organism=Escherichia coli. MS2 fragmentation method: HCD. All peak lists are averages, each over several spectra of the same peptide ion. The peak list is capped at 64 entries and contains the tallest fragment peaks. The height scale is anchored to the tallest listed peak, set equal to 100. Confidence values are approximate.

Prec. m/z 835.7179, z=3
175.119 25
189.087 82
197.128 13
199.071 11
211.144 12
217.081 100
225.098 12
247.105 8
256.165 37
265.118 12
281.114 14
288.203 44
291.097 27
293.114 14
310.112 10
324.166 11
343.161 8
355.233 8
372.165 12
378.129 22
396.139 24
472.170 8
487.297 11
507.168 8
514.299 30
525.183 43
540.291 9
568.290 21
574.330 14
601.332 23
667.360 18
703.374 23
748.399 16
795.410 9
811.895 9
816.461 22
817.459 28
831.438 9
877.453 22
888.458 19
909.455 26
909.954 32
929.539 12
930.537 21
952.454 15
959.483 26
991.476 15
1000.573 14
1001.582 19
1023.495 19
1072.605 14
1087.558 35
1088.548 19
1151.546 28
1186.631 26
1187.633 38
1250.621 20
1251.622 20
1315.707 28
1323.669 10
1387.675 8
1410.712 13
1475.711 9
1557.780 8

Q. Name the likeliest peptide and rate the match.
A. SEY[Oxidation]EYPVFSHVQAGM[Oxidation]FSPELR
Certainty: 99%
Could also be: -

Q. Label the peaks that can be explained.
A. {"y1": 175.119, "y2": 288.203, "y4": 514.299, "y5": 601.332, "y6": 748.399, "y8": 952.454, "y9": 1023.495, "y10": 1151.546, "y11": 1250.621, "y12": 1387.675, "y16++": 909.455, "b2": 217.081, "b3": 396.139, "b4": 525.183, "y7-CH4SO": 831.438, "y8-CH4SO": 888.458, "y9-CH4SO": 959.483, "y10-CH4SO": 1087.558, "y11-CH4SO": 1186.631, "y12-CH4SO": 1323.669, "y13-CH4SO": 1410.712, "y14-CH4SO": 1557.780, "y16-CH4SO++": 877.453, "b2-H2O": 199.071, "b3-H2O": 378.129, "b4-H2O": 507.168, "a2": 189.087, "int(PV)": 197.128, "int(SH)": 225.098, "int(EY-CO)": 265.118, "int(EY)": 293.114, "int(SHV)": 324.166, "int(FSH)": 372.165, "int(Y[Oxidation]EY)": 472.170, "int(PVFSH)": 568.290, "int(PVFSHV)": 667.360, "y16++ iso1": 909.954, "y10-CH4SO iso1": 1088.548, "y11-CH4SO iso1": 1187.633, "y11 iso1": 1251.622}

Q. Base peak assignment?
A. m/z 217.081, ion b2, the first 2 residues (SE), charge 1+.

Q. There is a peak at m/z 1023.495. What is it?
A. The signal at m/z 1023.495 corresponds to y9, namely the last 9 residues (AGMFSPELR), charge 1+.

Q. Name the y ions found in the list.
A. y1, y2, y4, y5, y6, y8, y9, y10, y11, y12 and y16.

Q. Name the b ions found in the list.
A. b2, b3 and b4.